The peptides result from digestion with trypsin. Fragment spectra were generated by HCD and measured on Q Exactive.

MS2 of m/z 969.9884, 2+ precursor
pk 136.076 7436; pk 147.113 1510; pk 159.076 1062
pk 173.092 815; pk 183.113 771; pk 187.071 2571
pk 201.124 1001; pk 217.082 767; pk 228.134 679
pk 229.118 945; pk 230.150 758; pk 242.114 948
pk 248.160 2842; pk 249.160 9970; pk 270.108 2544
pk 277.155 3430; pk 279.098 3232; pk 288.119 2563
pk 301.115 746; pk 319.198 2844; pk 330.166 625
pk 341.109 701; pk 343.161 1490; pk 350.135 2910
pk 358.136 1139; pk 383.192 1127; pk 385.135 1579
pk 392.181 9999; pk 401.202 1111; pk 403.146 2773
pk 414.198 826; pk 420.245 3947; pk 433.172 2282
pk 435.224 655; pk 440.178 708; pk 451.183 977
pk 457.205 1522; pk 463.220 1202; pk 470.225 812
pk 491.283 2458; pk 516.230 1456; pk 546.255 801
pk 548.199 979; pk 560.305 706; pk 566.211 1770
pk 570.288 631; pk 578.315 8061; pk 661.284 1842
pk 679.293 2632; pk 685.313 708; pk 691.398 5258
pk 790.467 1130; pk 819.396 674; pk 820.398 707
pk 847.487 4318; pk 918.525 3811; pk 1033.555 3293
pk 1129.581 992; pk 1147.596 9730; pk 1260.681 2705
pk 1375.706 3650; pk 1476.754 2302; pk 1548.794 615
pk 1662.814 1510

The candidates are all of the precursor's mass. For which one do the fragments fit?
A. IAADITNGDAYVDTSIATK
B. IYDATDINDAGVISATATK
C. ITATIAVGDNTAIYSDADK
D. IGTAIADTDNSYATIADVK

Candidate B. Count of matched b and y ions: 3 for A, 20 for B, 1 for C and 1 for D.

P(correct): 99%
Marked peaks:
136.076,Y immonium
147.113,y(1)
159.076,internal SA
173.092,internal AT
183.113,internal IS-H2O
187.071,internal DA
201.124,internal IS
217.082,internal TD
228.134,internal IN
229.118,internal DI
230.150,y(2)-H2O
248.160,y(2)
249.160,a(2)
270.108,internal DAT-H2O
277.155,b(2)
279.098,internal YD
288.119,internal DAT
301.115,internal NDA
319.198,y(3)
330.166,internal TDI
343.161,internal DIN
350.135,internal YDA
358.136,internal NDAG
392.181,b(3)
401.202,internal ATDI
403.146,internal DATD
414.198,internal INDA
420.245,y(4)
435.224,a(4)
451.183,internal YDAT
463.220,b(4)
491.283,y(5)
546.255,b(5)-H2O
560.305,y(6)-H2O
578.315,y(6)
661.284,b(6)-H2O
679.293,b(6)
691.398,y(7)
790.467,y(8)
847.487,y(9)
918.525,y(10)
1033.555,y(11)
1129.581,y(12)-H2O
1147.596,y(12)
1260.681,y(13)
1375.706,y(14)
1476.754,y(15)
1662.814,y(17)